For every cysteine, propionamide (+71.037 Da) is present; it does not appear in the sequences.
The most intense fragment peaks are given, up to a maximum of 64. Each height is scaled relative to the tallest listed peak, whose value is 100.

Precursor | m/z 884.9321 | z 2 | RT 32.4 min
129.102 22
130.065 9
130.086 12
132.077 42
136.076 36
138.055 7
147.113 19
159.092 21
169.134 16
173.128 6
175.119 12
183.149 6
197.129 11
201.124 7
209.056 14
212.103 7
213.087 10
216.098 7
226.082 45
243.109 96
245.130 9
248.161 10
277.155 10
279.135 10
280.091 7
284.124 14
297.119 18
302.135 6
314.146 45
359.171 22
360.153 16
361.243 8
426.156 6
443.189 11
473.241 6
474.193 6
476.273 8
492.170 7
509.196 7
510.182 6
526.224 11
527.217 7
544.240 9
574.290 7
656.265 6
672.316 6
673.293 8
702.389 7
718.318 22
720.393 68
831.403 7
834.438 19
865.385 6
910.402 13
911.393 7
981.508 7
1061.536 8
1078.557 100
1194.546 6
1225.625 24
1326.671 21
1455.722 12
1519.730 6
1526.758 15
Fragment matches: y1 at 147.113; y2 at 248.161; y3 at 361.243; y4 at 476.273; y6 at 720.393; y7 at 834.438; y8 at 981.508; y9 at 1078.557; y10 at 1225.625; y11 at 1326.671; y12 at 1455.722; y13 at 1526.758; b2 at 243.109; b3 at 314.146; b4 at 443.189; b5 at 544.240; y1-H2O at 129.102; y1-NH3 at 130.086; y6-H2O at 702.389; y9-NH3 at 1061.536; b2-NH3 at 226.082; b3-NH3 at 297.119; b5-H2O at 526.224; b6-H2O at 673.293; int. NP at 212.103; int. FP at 245.130; int. AET-H2O at 284.124; int. AET at 302.135; int. PFN at 359.171; int. PFD at 360.153; int. PFDL at 473.241; int. PFDLT at 574.290; int. PFNPFD at 718.318
Sequence: NQAETFPFNPFDLTK
Probability: 0.99
Molecular formula: C82H117N19O25
Precursor mass error: +1.6 ppm
Share of listed intensity explained: 69%
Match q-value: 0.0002
From protein: Catalase (CAT, P04040)
Residues: 287-301
Termini: one end was not made by the enzyme

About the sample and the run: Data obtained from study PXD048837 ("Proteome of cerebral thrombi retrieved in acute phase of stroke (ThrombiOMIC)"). The analysed material came from Homo sapiens. Sample details: material: cerebral thrombus; clinical group: acute ischemic stroke with large vessel occlusion; treatment: mechanical thrombectomy; extract: gel portion 130-40 kDa, in-gel tryptic digest. Digestion was done with trypsin. Instrument and fragmentation method: Q Exactive, HCD.